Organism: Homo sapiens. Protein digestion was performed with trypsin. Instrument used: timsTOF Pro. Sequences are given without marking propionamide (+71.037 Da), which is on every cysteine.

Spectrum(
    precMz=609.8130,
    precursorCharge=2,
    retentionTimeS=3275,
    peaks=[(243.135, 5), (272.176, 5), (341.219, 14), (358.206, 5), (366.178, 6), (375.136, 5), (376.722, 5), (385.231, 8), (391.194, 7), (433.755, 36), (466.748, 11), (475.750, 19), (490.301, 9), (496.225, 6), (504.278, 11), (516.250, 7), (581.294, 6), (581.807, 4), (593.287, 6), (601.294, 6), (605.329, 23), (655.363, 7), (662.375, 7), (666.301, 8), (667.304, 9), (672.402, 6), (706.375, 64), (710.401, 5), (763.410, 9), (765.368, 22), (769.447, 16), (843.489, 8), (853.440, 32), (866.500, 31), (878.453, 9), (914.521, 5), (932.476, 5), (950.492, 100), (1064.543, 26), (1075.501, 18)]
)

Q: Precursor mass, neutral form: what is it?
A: In daltons, 1217.611, from (m/z − 1.00728) × 2.

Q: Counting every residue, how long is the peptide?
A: The peptide has 11 residues.

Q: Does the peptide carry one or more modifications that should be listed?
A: No, none.

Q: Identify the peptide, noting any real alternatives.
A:
1. GPNPFTTLTDR, 99%

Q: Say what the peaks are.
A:
y8 950.49
y6 706.38
y7 853.44
y9 1064.54
y5 605.33
y8++ 475.75
y4 504.28
y8-H2O++ 466.75
y3 391.19
y10++ 581.29
prec-NH3++ 601.29
b5-NH3 496.23
b4 366.18
y8-H2O 932.48